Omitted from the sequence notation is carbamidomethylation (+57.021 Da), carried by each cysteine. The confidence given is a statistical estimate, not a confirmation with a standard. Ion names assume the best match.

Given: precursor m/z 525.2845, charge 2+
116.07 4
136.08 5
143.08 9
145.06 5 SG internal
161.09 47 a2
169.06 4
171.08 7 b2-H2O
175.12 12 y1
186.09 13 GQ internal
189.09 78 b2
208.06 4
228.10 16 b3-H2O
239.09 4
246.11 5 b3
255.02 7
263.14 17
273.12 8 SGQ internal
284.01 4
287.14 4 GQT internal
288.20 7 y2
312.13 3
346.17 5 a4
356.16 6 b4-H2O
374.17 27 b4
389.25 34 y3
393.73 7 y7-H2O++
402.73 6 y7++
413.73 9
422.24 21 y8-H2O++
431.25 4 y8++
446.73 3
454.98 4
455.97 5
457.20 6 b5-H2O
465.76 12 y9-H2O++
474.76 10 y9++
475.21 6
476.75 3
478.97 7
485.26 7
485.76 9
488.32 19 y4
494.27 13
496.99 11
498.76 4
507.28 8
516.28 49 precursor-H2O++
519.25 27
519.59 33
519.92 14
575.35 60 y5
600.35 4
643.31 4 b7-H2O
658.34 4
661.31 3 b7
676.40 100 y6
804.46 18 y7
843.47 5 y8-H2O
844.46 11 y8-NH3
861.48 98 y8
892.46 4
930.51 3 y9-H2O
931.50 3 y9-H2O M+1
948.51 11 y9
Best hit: TSGQTSVTLR (confident)
Molecular formula: C42H76N14O17
Calculated monoisotopic mass: 1048.5513 Da
Source protein: Zinc finger protein 264 (ZNF264, O43296)
Location: 577-586
Organism: Homo sapiens
Measured neutral mass: 1048.554 Da

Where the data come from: The sample is from Homo sapiens. How were the ions fragmented? By HCD.